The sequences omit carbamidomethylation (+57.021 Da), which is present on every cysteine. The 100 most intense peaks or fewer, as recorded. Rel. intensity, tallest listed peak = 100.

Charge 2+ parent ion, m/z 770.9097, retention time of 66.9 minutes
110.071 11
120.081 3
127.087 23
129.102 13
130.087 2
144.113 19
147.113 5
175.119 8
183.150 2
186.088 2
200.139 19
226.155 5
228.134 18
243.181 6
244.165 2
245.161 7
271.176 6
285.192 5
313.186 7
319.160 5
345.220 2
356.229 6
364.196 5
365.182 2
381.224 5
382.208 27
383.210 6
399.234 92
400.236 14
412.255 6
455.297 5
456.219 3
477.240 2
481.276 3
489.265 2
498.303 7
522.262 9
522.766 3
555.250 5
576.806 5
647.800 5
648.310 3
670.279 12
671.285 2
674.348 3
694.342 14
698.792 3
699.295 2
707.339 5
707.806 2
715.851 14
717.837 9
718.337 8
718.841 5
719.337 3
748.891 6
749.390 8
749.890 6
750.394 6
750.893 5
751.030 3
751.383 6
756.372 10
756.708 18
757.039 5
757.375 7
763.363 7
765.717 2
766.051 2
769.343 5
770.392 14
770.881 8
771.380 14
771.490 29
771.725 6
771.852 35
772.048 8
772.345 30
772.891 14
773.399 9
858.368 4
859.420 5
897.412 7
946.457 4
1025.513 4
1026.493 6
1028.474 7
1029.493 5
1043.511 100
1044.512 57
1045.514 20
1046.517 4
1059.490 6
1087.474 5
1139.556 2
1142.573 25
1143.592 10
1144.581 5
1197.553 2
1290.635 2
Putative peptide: (carb)-NLKVPSGQNADVQK (80%); alternatively NLK(carb)VPSGQNADVQK (20%)
Protein match: N-alpha-acetyltransferase 50 (NAA50, Q9GZZ1)
Annotation (top candidate):
129.102  y1-H2O
130.087  y1-NH3
147.113  y1
186.088  internal GQ
200.139  internal VQ-CO
228.134  internal VQ
356.229  y3-H2O
381.224  b3-H2O
382.208  b3-NH3
383.210  b3-NH3 13C
399.234  b3
400.236  b3 13C
412.255  internal KVPS
481.276  b4-NH3
489.265  y4
498.303  b4
522.262  y10++
522.766  y10++ 13C
555.250  internal PSGQNA
674.348  y6
859.420  y8
946.457  y9
1025.513  y10-H2O
1026.493  y10-NH3
1043.511  y10
1044.512  y10 13C
1045.514  y10 13C2
1046.517  y10 13C3
1142.573  y11

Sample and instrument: Species: Homo sapiens. Recorded for this sample: strain: LoVo. Digestion: trypsin. Fragmentation used: HCD.